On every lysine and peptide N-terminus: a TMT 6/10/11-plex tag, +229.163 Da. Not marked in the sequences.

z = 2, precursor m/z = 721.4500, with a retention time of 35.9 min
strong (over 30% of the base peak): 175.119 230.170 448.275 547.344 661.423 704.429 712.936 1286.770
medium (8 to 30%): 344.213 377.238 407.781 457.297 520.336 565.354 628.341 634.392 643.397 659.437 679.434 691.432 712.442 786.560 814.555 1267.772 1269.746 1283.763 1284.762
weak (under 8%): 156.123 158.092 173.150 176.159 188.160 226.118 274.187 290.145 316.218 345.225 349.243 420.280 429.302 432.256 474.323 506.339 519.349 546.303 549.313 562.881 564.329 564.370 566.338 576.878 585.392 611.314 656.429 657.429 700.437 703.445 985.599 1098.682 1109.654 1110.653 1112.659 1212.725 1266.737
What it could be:
1. NLKPQIDR (secure, 99%)
Modified residues: only the fixed ones; Elemental formula: C58[13C]8H114N16[15N]2O17; Precursor mass error: +2.5 ppm; Explained intensity: 38%; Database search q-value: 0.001; Measured neutral mass: 1440.885 Da; Residues the ladder does not order: P4-Q5
Assignments: 175.12 y1 +R | 290.15 y2 +D | 628.34 y5 +PQI | 985.60 y6 +K | 1098.68 y7 +L | 344.21 b1 +N | 457.30 b2 +L | 814.56 b3 +K | 520.34 b5++ +PQ | 576.88 b6++ +I | 1267.77 b7 +D | 634.39 b7++ | 158.09 y1-NH3 | 611.31 y5-NH3 | 316.22 a1 | 429.30 a2 | 786.56 a3 | 712.44 p-H2O++ | 712.94 p-NH3++ | 230.17 tag ion

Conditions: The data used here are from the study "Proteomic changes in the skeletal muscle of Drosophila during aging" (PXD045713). This one is from Drosophila melanogaster. Conditions of this sample: run type: fraction series; strain: w1118; material: thorax (skeletal muscle), male; mixed conditions: age 1 week and 8 weeks; fraction: 2. Proteins were digested with trypsin. Note that the data were acquired on Orbitrap Fusion with HCD fragmentation.